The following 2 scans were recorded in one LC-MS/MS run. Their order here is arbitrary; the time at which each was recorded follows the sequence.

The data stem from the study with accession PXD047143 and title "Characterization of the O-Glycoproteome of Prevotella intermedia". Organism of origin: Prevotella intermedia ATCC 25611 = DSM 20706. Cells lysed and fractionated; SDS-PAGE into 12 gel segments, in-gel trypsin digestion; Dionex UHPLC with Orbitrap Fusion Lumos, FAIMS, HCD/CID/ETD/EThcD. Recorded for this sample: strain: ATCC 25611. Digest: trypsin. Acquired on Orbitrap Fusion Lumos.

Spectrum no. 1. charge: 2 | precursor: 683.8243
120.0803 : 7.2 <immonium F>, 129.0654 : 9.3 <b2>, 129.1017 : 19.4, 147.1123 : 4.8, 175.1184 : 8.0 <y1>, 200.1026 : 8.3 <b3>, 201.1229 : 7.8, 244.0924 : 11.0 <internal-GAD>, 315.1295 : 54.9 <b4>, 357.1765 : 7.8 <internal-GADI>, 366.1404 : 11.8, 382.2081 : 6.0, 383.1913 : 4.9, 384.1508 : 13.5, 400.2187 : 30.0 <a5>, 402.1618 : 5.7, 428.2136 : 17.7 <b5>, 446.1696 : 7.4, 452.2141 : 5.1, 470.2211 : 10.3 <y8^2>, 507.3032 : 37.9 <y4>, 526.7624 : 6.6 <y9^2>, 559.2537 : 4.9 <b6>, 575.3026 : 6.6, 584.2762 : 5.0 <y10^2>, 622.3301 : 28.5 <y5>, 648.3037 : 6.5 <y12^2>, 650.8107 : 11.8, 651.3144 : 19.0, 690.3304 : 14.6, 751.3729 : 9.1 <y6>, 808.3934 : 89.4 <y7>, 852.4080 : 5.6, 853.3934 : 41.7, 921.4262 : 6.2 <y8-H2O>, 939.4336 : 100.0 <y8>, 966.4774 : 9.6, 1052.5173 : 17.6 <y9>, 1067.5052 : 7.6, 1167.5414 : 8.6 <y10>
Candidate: AGADIMGEN(+0.98)GKFR 99%
Recorded at 29.4 min

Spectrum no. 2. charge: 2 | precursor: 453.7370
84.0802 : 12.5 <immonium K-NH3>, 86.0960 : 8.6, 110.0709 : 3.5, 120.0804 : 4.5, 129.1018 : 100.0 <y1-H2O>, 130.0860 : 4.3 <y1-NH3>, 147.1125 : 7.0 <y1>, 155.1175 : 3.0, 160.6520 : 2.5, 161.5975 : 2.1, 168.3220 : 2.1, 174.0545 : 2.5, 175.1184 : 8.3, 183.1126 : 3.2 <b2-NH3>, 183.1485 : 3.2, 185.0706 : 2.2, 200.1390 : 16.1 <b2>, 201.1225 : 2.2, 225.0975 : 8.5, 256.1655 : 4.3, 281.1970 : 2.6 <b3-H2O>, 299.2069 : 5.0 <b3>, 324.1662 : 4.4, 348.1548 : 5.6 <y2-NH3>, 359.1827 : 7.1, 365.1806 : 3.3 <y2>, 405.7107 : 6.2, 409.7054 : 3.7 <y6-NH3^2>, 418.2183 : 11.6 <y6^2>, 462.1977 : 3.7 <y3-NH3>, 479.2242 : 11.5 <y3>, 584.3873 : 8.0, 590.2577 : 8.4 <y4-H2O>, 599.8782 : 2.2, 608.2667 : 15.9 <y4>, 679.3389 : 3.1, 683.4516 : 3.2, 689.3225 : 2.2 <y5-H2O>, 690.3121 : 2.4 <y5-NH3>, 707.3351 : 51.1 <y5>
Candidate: AKVENW(+31.99)K 90%
Recorded at 19.3 min